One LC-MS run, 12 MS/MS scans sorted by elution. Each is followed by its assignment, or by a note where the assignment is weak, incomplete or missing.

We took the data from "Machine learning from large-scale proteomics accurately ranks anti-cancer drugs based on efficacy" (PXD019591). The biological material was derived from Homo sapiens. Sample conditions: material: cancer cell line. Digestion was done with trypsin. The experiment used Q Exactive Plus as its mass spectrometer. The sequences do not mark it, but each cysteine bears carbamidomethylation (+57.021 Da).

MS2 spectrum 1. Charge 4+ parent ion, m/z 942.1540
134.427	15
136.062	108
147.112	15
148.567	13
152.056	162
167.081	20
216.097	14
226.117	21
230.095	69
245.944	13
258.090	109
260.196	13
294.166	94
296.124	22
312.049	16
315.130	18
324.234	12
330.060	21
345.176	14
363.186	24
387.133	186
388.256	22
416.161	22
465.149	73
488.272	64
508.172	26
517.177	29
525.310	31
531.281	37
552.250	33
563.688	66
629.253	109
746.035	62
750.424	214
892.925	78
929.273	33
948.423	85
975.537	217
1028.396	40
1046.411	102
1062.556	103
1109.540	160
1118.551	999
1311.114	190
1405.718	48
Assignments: 147.112 -> y1 | 260.196 -> y2 | 388.256 -> y3 | 525.310 -> y4 | 750.424 -> y6 | 975.537 -> y8 | 488.272 -> y8^2 | 1062.556 -> y9 | 1405.718 -> y13 | 1118.551 -> y21^2 | 746.035 -> y21^3 | 294.166 -> b2 | 465.149 -> b7^2 | 1109.540 -> y21-H2O^2 | 363.186 -> b3-H3PO4 | 629.253 -> b5-H3PO4 | 315.130 -> b5-H3PO4^2 | 416.161 -> b7-H3PO4^2 | 1046.411 -> b9-H3PO4 | 563.688 -> b9-H2O^2 | 216.097 -> internal SQ | 226.117 -> internal QP | 230.095 -> internal PC-CO | 258.090 -> internal PC | 345.176 -> internal SVGT | 387.133 -> internal PCE
Proposed sequence: RHS[Phospho]S[Phospho]VSDSQPCEPPSVGTEYSQGASPQPQHQLK
Posterior probability: 85%

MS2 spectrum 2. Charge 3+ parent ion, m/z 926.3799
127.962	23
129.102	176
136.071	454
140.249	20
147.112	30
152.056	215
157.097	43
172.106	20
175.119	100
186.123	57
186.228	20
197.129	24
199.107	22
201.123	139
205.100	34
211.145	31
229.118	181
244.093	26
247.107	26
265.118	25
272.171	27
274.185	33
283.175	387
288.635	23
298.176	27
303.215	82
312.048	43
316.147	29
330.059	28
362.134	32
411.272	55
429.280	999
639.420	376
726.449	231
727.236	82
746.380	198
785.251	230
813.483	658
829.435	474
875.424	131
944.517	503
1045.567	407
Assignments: 147.112 -> y1 | 429.280 -> y4 | 639.420 -> y6 | 726.449 -> y7 | 813.483 -> y8 | 944.517 -> y9 | 1045.567 -> y10 | 229.118 -> b2 | 316.147 -> b3 | 785.251 -> b13^2 | 129.102 -> y1-H2O | 411.272 -> y4-H2O | 201.123 -> a2 | 186.123 -> internal GK | 211.145 -> internal PL | 244.093 -> internal EN | 247.107 -> internal YT-H2O | 265.118 -> internal YT | 283.175 -> internal PGK | 298.176 -> internal SPL
Proposed sequence: LDSS[Phospho]EMDHSENEDYTMSSPLPGKK
Posterior probability: 40%
Could also be: LDSSEMDHS[Phospho]ENEDYTMSSPLPGKK (confidence 40%); LDS[Phospho]SEMDHSENEDYTMSSPLPGKK (confidence 5%)

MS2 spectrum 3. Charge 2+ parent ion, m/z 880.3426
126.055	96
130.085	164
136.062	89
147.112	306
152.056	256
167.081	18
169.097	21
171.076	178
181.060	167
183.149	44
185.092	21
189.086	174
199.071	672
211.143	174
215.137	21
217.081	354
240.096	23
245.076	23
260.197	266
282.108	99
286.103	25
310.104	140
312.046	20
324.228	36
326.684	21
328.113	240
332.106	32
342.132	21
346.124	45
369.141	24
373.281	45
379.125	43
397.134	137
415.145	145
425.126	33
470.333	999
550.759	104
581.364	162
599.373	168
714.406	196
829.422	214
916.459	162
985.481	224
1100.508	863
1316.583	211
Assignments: 147.112 -> y1 | 260.197 -> y2 | 373.281 -> y3 | 470.333 -> y4 | 599.373 -> y5 | 714.406 -> y6 | 829.422 -> y7 | 916.459 -> y8 | 217.081 -> b2 | 346.124 -> b3 | 130.085 -> y1-NH3 | 581.364 -> y5-H2O | 985.481 -> y9-H3PO4 | 1100.508 -> y10-H3PO4 | 550.759 -> y10-H3PO4^2 | 1316.583 -> y12-H3PO4 | 199.071 -> b2-H2O | 328.113 -> b3-H2O | 415.145 -> b4-H2O | 189.086 -> a2 | 183.149 -> internal PL-CO | 211.143 -> internal PL | 245.076 -> internal ED | 324.228 -> internal PLI | 332.106 -> internal SED
Proposed sequence: ESESEDS[Phospho]SDDEPLIK
Posterior probability: 98%

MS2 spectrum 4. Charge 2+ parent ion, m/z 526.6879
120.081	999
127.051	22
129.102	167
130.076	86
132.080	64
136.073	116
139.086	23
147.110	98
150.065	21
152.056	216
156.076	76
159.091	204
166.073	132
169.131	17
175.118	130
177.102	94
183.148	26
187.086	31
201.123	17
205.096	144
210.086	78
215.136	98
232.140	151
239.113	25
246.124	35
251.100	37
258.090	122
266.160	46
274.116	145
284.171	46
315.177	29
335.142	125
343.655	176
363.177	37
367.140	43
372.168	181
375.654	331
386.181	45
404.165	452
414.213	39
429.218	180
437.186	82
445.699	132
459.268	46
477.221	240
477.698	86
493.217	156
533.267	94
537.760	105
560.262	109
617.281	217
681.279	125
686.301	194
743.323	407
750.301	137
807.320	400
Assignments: 175.118 -> y1 | 232.140 -> y2 | 363.177 -> y3 | 477.221 -> y4 | 239.113 -> y4^2 | 681.279 -> y6 | 205.096 -> b2 | 560.262 -> y5-CH4SO | 617.281 -> y6-CH4SO | 750.301 -> y7-H3PO4 | 375.654 -> y7-H3PO4^2 | 807.320 -> y8-H3PO4 | 404.165 -> y8-H3PO4^2 | 187.086 -> b2-H2O | 274.116 -> b3-H3PO4 | 177.102 -> a2 | 477.698 -> precursor-H3PO4^2 | 120.081 -> Imm-F
Proposed sequence: FGS[Phospho]GM[Oxidation]NMGR
Posterior probability: 90%
Could also be: FGS[Phospho]GMNM[Oxidation]GR (confidence 10%)

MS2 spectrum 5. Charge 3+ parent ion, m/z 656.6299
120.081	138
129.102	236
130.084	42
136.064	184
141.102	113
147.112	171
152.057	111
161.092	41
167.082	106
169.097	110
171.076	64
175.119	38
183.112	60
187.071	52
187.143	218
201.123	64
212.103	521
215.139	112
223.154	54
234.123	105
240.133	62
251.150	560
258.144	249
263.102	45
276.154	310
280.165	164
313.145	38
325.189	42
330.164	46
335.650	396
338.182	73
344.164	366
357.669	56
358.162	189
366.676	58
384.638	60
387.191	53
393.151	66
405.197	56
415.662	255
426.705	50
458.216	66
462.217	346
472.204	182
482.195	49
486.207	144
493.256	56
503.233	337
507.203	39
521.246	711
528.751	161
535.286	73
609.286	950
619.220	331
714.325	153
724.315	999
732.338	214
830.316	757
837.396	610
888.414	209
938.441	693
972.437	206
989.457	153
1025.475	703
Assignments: 147.112 -> y1 | 276.154 -> y2 | 405.197 -> y3 | 462.217 -> y4 | 609.286 -> y5 | 724.315 -> y6 | 837.396 -> y7 | 938.441 -> y8 | 1025.475 -> y9 | 251.150 -> b2 | 338.182 -> b3 | 619.220 -> b5 | 830.316 -> b7 | 415.662 -> b7^2 | 472.204 -> b8^2 | 129.102 -> y1-H2O | 130.084 -> y1-NH3 | 258.144 -> y2-H2O | 387.191 -> y3-H2O | 521.246 -> b5-H3PO4 | 732.338 -> b7-H3PO4 | 366.676 -> b7-H3PO4^2 | 507.203 -> b9-NH3^2 | 223.154 -> a2 | 183.112 -> internal LS-H2O | 187.071 -> internal GE | 187.143 -> internal TL-CO | 201.123 -> internal LS | 212.103 -> internal NP | 215.139 -> internal TL | 263.102 -> internal DF | 330.164 -> internal TLD | 120.081 -> Imm-F
Proposed sequence: LHSS[Phospho]NPNLSTLDFGEEK
Posterior probability: 90%
Could also be: LHS[Phospho]SNPNLSTLDFGEEK (confidence 10%)

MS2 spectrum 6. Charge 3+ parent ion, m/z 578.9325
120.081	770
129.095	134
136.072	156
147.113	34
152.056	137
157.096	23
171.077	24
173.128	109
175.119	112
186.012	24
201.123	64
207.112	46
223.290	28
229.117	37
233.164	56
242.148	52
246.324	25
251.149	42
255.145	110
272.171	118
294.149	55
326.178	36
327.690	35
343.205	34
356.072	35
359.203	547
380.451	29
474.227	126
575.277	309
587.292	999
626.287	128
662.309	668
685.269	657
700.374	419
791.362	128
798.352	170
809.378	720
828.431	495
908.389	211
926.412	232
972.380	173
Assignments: 175.119 -> y1 | 272.171 -> y2 | 359.203 -> y3 | 474.227 -> y4 | 575.277 -> y5 | 662.309 -> y6 | 809.378 -> y7 | 685.269 -> b5 | 798.352 -> b6 | 926.412 -> b7 | 255.145 -> y2-NH3 | 791.362 -> y7-H2O | 587.292 -> b5-H3PO4 | 294.149 -> b5-H3PO4^2 | 700.374 -> b6-H3PO4 | 828.431 -> b7-H3PO4 | 201.123 -> internal DL-CO | 229.117 -> internal DL | 242.148 -> internal LQ | 120.081 -> Imm-F
Proposed sequence: S[Phospho]RVFDLQFSTDSPR
Posterior probability: 99%

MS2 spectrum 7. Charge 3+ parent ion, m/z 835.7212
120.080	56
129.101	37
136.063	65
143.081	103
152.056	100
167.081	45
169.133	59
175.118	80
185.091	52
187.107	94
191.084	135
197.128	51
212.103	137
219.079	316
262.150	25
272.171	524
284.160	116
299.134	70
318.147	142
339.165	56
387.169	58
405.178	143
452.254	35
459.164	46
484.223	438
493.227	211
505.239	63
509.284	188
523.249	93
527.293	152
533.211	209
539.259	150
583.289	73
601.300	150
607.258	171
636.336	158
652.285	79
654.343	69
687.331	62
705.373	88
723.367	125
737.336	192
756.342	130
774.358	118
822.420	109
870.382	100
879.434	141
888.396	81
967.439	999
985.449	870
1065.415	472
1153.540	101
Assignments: 175.118 -> y1 | 272.171 -> y2 | 607.258 -> y5 | 1065.415 -> y9 | 533.211 -> y9^2 | 219.079 -> b2 | 318.147 -> b3 | 405.178 -> b4 | 601.300 -> b6 | 509.284 -> y5-H3PO4 | 756.342 -> y7-H3PO4 | 870.382 -> y8-H3PO4 | 967.439 -> y9-H3PO4 | 1153.540 -> y11-H3PO4 | 387.169 -> b4-H2O | 484.223 -> b5-H2O | 583.289 -> b6-H2O | 191.084 -> a2 | 167.081 -> internal SP-H2O | 169.133 -> internal PV-CO | 185.091 -> internal SP | 187.107 -> internal VS | 197.128 -> internal PV | 212.103 -> internal PN | 284.160 -> internal VSP | 299.134 -> internal PNS | 459.164 -> internal PNSC
Proposed sequence: SMVSPVPSPTGTISVPNSCPAS[Phospho]PR
Posterior probability: 85%
Could also be: SMVSPVPSPTGTISVPNS[Phospho]CPASPR (confidence 5%)

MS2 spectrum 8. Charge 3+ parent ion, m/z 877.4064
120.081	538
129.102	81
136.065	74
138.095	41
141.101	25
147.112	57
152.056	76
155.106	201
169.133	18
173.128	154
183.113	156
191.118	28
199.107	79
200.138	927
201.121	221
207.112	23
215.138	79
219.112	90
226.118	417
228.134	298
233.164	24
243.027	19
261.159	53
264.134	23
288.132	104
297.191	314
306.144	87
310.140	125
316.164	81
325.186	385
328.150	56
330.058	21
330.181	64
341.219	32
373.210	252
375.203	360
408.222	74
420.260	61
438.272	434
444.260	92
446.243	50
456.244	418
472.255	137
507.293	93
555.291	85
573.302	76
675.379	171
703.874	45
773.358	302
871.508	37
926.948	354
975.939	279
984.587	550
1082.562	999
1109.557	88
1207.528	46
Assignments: 147.112 -> y1 | 373.210 -> y3 | 1207.528 -> y9 | 975.939 -> y16^2 | 228.134 -> b2 | 375.203 -> b3 | 446.243 -> b4 | 129.102 -> y1-H2O | 456.244 -> y4-H3PO4 | 1109.557 -> y9-H3PO4 | 555.291 -> y9-H3PO4^2 | 926.948 -> y16-H3PO4^2 | 200.138 -> a2 | 288.132 -> internal FAS-H2O | 306.144 -> internal FAS | 310.140 -> internal PTE-H2O | 328.150 -> internal PTE | 120.081 -> Imm-F
Proposed sequence: NLFASFPTEESSINYTFKT[Phospho]PEK
Posterior probability: 90%

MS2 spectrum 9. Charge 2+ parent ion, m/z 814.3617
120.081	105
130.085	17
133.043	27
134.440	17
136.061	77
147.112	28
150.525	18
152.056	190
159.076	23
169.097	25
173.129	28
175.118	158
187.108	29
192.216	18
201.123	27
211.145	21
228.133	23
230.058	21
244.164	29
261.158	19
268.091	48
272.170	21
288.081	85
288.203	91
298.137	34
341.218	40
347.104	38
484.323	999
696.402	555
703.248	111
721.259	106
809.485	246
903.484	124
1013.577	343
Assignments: 175.118 -> y1 | 288.203 -> y2 | 484.323 -> y4 | 696.402 -> y6 | 809.485 -> y7 | 1013.577 -> y9 | 159.076 -> b2 | 721.259 -> b7-H3PO4 | 211.145 -> internal LP | 261.158 -> internal FL | 347.104 -> internal CEG | 120.081 -> Imm-F | 133.043 -> Imm-C(cam)
Proposed sequence: TGS[Phospho]CEGFLPDPVLR
Posterior probability: 95%

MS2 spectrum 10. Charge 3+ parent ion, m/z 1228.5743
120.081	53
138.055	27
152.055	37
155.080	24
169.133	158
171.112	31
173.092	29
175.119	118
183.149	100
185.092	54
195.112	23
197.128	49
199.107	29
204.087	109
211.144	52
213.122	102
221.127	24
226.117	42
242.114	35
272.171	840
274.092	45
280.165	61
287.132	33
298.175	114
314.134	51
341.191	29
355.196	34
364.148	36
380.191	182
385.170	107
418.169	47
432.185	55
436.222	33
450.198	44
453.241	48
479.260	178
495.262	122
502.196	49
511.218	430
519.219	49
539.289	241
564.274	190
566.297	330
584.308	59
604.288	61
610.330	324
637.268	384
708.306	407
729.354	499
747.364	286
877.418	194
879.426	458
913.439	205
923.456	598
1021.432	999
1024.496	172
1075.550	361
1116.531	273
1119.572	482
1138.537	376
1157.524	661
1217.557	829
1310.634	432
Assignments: 175.119 -> y1 | 272.171 -> y2 | 637.268 -> y5 | 708.306 -> y6 | 1021.432 -> y9 | 511.218 -> y9^2 | 1217.557 -> y11 | 287.132 -> b4 | 584.308 -> b7 | 747.364 -> b8 | 1310.634 -> b14 | 341.191 -> y3-H3PO4 | 539.289 -> y5-H3PO4 | 610.330 -> y6-H3PO4 | 923.456 -> y9-H3PO4 | 1119.572 -> y11-H3PO4 | 479.260 -> b6-H2O | 566.297 -> b7-H2O | 729.354 -> b8-H2O | 913.439 -> b10-H2O | 155.080 -> internal PG | 169.133 -> internal PV-CO | 171.112 -> internal TP-CO | 173.092 -> internal AT | 183.149 -> internal PL-CO | 185.092 -> internal PS | 195.112 -> internal PP | 197.128 -> internal PV | 199.107 -> internal TP | 211.144 -> internal PL | 226.117 -> internal PQ | 242.114 -> internal SPG | 280.165 -> internal PLS-H2O | 298.175 -> internal PLS | 314.134 -> internal PTD | 364.148 -> internal TFD | 380.191 -> internal PGPQ | 385.170 -> internal PTDA | 564.274 -> internal PSPGPQ | 120.081 -> Imm-F
Proposed sequence: GGATPLSYPSPGPQPPGPSWTATFDPVPTDAPTS[Phospho]PR
Posterior probability: 85%

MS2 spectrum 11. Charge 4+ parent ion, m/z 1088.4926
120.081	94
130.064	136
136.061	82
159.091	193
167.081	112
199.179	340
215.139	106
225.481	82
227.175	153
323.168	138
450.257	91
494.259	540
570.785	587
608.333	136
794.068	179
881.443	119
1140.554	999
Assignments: 494.259 -> y4 | 1140.554 -> y10 | 570.785 -> y10^2 | 227.175 -> b2 | 199.179 -> a2 | 215.139 -> internal IT | 159.091 -> Imm-W
Proposed sequence: LITEPPQATLWS[Phospho]PSMVCGMTTPPTS[Phospho]PGNVPPDLSHPYSK
Posterior probability: 15%
Could also be: LITEPPQATLWSPSMVCGMTT[Phospho]PPTS[Phospho]PGNVPPDLSHPYSK (confidence 10%); LITEPPQATLWS[Phospho]PSMVCGMTT[Phospho]PPTSPGNVPPDLSHPYSK (confidence 5%)

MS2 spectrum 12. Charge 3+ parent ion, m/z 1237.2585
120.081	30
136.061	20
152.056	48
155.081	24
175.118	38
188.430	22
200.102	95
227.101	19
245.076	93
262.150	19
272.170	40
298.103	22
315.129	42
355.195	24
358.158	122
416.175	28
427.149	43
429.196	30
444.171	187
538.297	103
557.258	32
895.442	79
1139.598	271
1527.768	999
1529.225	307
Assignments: 175.118 -> y1 | 262.150 -> y2 | 538.297 -> y4 | 895.442 -> y7 | 200.102 -> b2 | 315.129 -> b3 | 444.171 -> b4 | 557.258 -> b5 | 1529.225 -> b28^2 | 298.103 -> b3-NH3 | 427.149 -> b4-NH3 | 416.175 -> a4 | 358.158 -> internal DEI | 120.081 -> Imm-F
Proposed sequence: AQDEIPALSVSRPQTGLS[Phospho]FLGPEPEDLEDLYSR
Posterior probability: 25%
Could also be: AQDEIPALS[Phospho]VSRPQTGLSFLGPEPEDLEDLYSR (confidence 25%); AQDEIPALSVS[Phospho]RPQTGLSFLGPEPEDLEDLYSR (confidence 25%); AQDEIPALSVSRPQT[Phospho]GLSFLGPEPEDLEDLYSR (confidence 10%)